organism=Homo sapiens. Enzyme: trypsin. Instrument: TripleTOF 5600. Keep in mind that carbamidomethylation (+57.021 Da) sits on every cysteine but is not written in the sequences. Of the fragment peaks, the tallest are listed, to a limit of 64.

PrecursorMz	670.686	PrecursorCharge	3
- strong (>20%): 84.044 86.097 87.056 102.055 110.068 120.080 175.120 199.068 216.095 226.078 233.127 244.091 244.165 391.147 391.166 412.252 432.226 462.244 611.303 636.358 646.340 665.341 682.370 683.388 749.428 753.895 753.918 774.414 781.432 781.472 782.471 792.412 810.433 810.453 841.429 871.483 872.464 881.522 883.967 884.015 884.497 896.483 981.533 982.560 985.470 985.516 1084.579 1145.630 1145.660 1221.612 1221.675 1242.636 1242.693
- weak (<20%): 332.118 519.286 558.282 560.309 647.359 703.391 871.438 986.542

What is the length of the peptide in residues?
Residues: 18.

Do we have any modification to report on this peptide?
No modifications to list.

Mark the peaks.
y2 +PK (244.165), y4 +PA (412.252), y7 +QSF (774.414), y8 +P (871.483), y9 +N (985.516), y10 +V (1084.579), y13++ +LAH (703.391), y14++ +T (753.918), y15++ +I (810.453), y16++ +F (883.967), b2 +NE (244.091), b3 +F (391.166), b2-H2O (226.078), a1 (87.056), a2 (216.095), immonium E-H2O (84.044), immonium L/I (86.097), immonium E (102.055), immonium H (110.068), immonium F (120.080)

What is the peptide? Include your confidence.
- NEFITLAHVNPQSFPAPK (confidence 99%)

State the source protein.
Poly(A) polymerase alpha (PAPOLA, P51003), residues 408 to 425 (shared; other genes: 1).

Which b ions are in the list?
b2 and b3.

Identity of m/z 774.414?
Assignment for m/z 774.414: y7, i.e. the last 7 residues (QSFPAPK), charge 1+.